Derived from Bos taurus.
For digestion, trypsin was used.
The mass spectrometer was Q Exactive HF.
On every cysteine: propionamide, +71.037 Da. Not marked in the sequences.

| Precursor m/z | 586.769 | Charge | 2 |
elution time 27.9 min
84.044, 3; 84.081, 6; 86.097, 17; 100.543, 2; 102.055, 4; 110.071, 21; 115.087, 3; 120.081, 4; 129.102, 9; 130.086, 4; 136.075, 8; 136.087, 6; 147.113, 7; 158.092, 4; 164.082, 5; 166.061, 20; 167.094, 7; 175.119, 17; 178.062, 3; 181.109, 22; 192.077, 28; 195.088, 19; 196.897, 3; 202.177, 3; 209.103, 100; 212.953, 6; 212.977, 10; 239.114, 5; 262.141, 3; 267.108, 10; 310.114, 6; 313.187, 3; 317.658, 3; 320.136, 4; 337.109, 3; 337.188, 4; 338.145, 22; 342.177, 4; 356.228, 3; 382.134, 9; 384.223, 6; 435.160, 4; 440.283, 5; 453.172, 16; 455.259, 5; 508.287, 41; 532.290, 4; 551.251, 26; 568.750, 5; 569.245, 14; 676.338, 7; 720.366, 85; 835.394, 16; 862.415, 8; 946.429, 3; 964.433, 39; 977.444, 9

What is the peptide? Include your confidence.
AHEDPDYGLR
Conf.: confident

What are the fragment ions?
- y1, 175.119
- y4, 508.287
- y6, 720.366
- y7, 835.394
- y8, 964.433
- y9²⁺, 551.251
- b2, 209.103
- b3, 338.145
- b4, 453.172
- y1-NH3, 158.092
- y8-H2O, 946.429
- b3-H2O, 320.136
- b4-H2O, 435.160
- a2, 181.109
- int. HE-CO, 239.114
- int. HE, 267.108
- int. HED, 382.134
- imm(E-H2O), 84.044
- imm(L/I), 86.097
- imm(E), 102.055
- imm(H), 110.071
- imm(Y), 136.075

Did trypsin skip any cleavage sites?
Missed sites: 0.

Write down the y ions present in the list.
y1, y4, y6, y7, y8 and y9.